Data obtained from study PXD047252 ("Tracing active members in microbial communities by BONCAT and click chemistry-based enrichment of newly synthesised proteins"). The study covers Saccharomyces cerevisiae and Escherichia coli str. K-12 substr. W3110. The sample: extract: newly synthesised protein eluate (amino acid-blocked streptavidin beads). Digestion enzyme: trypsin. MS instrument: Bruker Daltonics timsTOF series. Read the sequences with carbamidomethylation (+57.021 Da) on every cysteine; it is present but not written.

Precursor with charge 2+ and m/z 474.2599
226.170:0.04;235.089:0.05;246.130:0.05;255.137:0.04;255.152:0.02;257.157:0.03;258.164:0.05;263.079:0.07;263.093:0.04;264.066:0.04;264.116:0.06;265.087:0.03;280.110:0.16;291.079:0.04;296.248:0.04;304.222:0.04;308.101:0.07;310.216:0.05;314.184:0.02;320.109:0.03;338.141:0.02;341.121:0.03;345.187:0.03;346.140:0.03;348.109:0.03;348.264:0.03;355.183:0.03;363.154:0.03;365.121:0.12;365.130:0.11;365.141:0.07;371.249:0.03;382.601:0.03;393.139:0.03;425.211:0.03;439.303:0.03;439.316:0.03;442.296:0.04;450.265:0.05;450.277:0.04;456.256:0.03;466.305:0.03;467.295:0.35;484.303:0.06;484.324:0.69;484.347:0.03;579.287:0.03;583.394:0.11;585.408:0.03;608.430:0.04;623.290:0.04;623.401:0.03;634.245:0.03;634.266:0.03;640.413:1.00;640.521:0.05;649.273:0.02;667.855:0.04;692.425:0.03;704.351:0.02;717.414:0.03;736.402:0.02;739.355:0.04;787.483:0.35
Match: CFGVPLVR (0.99)
Modifications: only the fixed ones; Formula: C43H70N12O10S; Calculated monoisotopic mass: 946.5059 Da; Bonds covered: 4 of 7; Source protein: Phosphoenolpyruvate carboxylase (ppc, Q8X743); Species: Escherichia coli; Measured neutral mass: 946.505 Da
What each peak is:
640.413 → y6
484.324 → y4
467.295 → y4-NH3
787.483 → y7
280.110 → a2
365.130 → b3
583.394 → y5
257.157 → y2-NH3